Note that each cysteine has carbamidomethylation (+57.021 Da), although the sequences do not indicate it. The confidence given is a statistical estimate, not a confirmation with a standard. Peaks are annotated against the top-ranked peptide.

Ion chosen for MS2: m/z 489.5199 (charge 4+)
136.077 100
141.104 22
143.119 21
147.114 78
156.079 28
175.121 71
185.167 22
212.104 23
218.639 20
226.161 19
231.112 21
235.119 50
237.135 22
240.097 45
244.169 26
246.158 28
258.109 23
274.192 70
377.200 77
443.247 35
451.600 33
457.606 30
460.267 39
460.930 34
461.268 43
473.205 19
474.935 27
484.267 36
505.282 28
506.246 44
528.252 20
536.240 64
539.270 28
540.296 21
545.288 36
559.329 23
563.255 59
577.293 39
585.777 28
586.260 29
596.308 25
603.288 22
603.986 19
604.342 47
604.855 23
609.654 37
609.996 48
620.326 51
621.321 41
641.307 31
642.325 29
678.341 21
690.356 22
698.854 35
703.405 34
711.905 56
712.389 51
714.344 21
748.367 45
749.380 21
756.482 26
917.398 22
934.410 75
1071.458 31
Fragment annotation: {"y1": 175.121, "y2": 246.158, "y3": 377.200, "y4": 506.246, "y8": 934.410, "y9": 1071.458, "y9++": 536.240, "y10++": 585.777, "y11++": 642.325, "y12++": 698.854, "y15+++": 577.293, "y16+++": 609.654, "b4": 460.267, "b5": 559.329, "b11++": 604.342, "y8-NH3": 917.398, "y12-NH3++": 690.356, "b4-NH3": 443.247}
Potential peptides:
* KPPHVILVHGEQNEMAR (99%)
Mods: none
Molecular formula: C85H139N27O24S
Calculated monoisotopic mass: 1954.0207 Da
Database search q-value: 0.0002
Protein: Cleavage and polyadenylation specificity factor subunit 3 (CPSF3, Q9UKF6)
Observed mass: 1954.050 Da
Cleavage: one end was not made by the enzyme
Residues the ladder does not order: P3-H4, G10-E11, Q12-N13

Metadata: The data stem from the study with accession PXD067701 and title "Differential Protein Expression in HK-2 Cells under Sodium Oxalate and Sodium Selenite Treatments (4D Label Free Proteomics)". The sample was sourced from Homo sapiens. Experimental condition: strain: HK-2; material: cells; treatment: sodium oxalate. Digest: trypsin. Mass spectrometer Q Exactive, fragmentation HCD.